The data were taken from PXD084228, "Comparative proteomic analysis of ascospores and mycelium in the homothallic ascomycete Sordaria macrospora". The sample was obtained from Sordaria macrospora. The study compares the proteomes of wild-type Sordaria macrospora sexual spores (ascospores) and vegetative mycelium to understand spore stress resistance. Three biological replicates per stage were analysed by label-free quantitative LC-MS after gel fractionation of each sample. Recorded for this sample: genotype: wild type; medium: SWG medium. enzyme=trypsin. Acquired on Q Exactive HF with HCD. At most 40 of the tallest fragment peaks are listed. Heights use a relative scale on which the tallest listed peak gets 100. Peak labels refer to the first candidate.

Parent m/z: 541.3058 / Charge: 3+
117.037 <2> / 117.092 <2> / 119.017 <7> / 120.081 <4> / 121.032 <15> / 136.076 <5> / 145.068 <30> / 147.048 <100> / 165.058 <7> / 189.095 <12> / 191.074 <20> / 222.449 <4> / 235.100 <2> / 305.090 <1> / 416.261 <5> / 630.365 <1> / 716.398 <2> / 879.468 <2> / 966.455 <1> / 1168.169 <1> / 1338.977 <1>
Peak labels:
120.081  F immonium
136.076  Y immonium
416.261  y(4)+
630.365  b(6)+
716.398  y(7)+
879.468  y(8)+
Putative peptide: LAFAQVIYSNVAGIR (confidence 90%)
Molecular formula: C75H120N20O20
Share of listed intensity explained: 8%
Backbone bonds with an ion: 4 of 14
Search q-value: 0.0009
Protein match: Survival factor 1 (SMACR_01812, A0A8S9A091)